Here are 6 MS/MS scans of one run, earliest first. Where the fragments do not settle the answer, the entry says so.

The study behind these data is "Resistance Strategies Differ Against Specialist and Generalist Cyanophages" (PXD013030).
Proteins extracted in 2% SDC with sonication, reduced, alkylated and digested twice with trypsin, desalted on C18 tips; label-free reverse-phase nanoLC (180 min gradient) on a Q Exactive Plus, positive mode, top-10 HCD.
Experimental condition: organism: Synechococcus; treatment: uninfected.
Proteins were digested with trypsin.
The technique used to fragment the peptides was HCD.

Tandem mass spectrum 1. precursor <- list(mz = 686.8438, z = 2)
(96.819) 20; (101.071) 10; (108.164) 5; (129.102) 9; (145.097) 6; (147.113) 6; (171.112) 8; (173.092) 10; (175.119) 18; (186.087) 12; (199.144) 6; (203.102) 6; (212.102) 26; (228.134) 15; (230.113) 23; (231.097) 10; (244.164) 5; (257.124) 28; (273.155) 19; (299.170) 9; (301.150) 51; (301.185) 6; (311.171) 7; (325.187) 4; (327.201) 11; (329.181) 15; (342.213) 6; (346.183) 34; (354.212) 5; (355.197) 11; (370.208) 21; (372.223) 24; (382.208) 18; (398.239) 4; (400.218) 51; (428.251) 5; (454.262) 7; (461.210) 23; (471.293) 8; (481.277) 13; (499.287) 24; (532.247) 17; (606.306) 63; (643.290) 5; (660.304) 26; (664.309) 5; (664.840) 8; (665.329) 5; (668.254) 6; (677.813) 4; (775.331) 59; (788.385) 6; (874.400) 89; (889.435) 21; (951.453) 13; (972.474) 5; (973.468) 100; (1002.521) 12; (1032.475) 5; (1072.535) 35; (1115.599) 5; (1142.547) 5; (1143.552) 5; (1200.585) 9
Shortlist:
  ATGAVVVDQAN[+0.9840]GNR, secure, 98%
Peak labels: 101.07 (imm. Q), 145.10 (a2), 171.11 (int. AV), 173.09 (b2), 175.12 (y1), 199.14 (int. VV), 212.10 (b3-18), 228.13 (int. GAV), 230.11 (b3), 273.16 (a4), 301.15 (b4), 327.20 (int. GAVV), 329.18 (int. TGAV), 346.18 (y3), 372.22 (a5), 382.21 (b5-18), 400.22 (b5), 461.21 (y4), 471.29 (a6), 481.28 (b6-18), 499.29 (b6), 532.25 (y5), 660.30 (y6), 775.33 (y7), 874.40 (y8), 973.47 (y9), 1072.54 (y10), 1200.59 (y12)

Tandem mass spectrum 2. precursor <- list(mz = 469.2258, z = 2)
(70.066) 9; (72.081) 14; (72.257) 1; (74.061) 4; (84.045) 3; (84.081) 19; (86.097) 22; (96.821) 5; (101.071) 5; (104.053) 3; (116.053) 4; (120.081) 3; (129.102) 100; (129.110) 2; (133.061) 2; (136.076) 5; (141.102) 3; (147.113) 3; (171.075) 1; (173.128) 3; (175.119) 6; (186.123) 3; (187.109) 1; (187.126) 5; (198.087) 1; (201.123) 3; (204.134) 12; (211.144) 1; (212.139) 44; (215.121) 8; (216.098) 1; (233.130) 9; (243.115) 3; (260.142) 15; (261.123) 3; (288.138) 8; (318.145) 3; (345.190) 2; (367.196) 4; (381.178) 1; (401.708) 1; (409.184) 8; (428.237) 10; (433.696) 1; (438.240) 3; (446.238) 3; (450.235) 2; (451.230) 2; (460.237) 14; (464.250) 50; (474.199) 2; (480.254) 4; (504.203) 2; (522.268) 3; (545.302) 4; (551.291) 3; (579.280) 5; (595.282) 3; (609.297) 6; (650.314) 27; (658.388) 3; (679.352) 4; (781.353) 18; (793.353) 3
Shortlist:
  [+57.0215]-VMADPYGK, probable, 90%
Peak labels: 70.07 (imm. P), 72.08 (imm. V), 84.08 (imm. K-17), 104.05 (imm. M), 129.10 (a1), 136.08 (imm. Y), 147.11 (y1), 186.12 (y2-18), 187.11 (y2-17), 204.13 (y2), 233.13 (int. PY-28), 260.14 (a2), 261.12 (int. PY), 288.14 (b2), 318.15 (int. PYG), 367.20 (y3), 446.24 (y4-18), 464.25 (y4), 474.20 (b4), 579.28 (y5), 650.31 (y6), 781.35 (y7)

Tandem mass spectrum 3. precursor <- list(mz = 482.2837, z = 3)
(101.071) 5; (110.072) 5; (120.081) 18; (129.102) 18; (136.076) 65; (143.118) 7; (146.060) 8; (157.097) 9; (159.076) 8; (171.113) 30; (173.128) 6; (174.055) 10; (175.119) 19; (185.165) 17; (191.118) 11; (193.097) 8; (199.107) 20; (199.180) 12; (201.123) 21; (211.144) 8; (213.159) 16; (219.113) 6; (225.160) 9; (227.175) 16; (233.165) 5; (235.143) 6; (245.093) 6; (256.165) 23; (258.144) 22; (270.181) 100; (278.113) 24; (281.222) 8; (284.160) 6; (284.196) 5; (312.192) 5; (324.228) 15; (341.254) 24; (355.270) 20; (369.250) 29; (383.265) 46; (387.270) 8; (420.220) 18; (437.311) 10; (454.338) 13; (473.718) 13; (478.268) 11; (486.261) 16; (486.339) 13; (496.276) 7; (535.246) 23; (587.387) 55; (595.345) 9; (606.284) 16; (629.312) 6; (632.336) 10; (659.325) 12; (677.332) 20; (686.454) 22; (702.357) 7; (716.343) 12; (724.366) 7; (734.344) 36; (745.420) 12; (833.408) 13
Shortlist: no confident match

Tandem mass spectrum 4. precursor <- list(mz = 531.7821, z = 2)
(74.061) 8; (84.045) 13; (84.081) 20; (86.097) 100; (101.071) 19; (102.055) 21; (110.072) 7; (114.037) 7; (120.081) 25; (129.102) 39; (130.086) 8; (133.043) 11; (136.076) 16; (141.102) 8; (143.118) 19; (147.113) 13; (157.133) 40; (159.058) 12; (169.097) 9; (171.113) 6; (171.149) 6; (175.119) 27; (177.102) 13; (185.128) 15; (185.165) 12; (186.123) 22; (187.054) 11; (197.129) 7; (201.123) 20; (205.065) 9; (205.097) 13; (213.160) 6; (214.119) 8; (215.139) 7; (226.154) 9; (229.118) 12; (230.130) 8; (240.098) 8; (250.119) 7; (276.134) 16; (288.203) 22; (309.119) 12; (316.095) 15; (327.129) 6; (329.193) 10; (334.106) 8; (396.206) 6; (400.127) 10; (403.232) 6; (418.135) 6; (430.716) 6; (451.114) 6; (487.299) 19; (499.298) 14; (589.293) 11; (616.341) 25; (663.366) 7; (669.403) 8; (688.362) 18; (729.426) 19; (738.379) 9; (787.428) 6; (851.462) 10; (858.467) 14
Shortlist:
  ALQEAFN[+0.9840]LR, outside chance, 25%
  another sequence or form, favoured, 75%
Peak labels: 84.05 (imm. E-18), 86.10 (imm. L/I), 101.07 (imm. Q), 102.06 (imm. E), 120.08 (imm. F), 157.13 (a2), 175.12 (y1), 185.13 (b2), 288.20 (y2), 403.23 (y3), 430.72 (y7-18^2)

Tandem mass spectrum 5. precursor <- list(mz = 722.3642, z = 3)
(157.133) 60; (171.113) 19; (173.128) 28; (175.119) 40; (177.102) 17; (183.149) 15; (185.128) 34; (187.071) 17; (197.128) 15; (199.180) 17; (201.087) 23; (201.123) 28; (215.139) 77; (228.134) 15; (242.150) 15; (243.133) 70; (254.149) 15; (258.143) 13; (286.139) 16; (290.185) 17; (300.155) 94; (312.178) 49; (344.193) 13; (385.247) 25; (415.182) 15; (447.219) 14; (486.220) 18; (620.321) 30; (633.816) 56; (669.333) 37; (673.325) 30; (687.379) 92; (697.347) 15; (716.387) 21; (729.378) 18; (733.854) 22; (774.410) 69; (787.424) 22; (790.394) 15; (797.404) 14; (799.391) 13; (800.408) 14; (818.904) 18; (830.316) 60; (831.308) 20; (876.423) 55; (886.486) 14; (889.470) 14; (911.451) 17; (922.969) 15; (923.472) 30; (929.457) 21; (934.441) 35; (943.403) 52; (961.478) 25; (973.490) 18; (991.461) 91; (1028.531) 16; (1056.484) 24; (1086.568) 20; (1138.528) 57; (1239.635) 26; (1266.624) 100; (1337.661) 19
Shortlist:
  LEGLN[+0.9840]GLEAPLLIC[+57.0215]NEDHR picked at isotope +1, probable, 90%
Peak labels: 171.11 (int. GL), 175.12 (y1), 187.07 (int. EG), 201.09 (int. EA), 215.14 (a2), 243.13 (b2), 286.14 (int. GLN[+0.9840]), 300.16 (b3), 312.18 (y2), 415.18 (int. EGLN[+0.9840]), 633.82 (y10^2), 669.33 (y11^2), 733.85 (y12^2), 790.39 (y13^2), 818.90 (y14^2), 830.32 (y6), 876.42 (y15^2), 943.40 (y7), 961.48 (y17^2), 1056.48 (y8), 1266.62 (y10), 1337.66 (y11)

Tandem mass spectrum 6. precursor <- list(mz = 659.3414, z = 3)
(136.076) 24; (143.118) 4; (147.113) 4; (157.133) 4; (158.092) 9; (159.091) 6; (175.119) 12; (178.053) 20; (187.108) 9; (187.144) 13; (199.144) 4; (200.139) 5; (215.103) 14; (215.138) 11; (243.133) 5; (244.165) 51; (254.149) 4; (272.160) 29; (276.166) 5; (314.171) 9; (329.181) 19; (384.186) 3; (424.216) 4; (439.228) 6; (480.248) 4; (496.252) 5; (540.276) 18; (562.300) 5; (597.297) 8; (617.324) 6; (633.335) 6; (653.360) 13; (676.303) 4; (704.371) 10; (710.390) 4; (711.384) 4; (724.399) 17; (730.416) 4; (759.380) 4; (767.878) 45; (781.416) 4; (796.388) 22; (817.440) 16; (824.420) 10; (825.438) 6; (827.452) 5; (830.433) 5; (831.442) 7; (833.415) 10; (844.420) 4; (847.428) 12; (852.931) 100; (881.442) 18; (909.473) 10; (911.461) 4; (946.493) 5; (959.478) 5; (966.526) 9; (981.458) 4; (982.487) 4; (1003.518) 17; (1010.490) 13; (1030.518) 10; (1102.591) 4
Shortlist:
  [+57.0215]-KPLDFTAEALEAAATGWK, outside chance, 15%
  K[+57.0215]PLDFTAEALEAAATGWK, outside chance, 10%
  KPLD[+57.0215]FTAEALEAAATGWK, outside chance, 5%
  another sequence or form, favoured, 70%
Peak labels for the leading candidate: 147.11 (y1), 159.09 (imm. W), 480.25 (b8^2), 562.30 (y5), 633.34 (y6), 704.37 (y7), 830.43 (b7), 833.42 (y8), 847.43 (y16^2), 946.49 (y9), 959.48 (b8), 1030.52 (b9)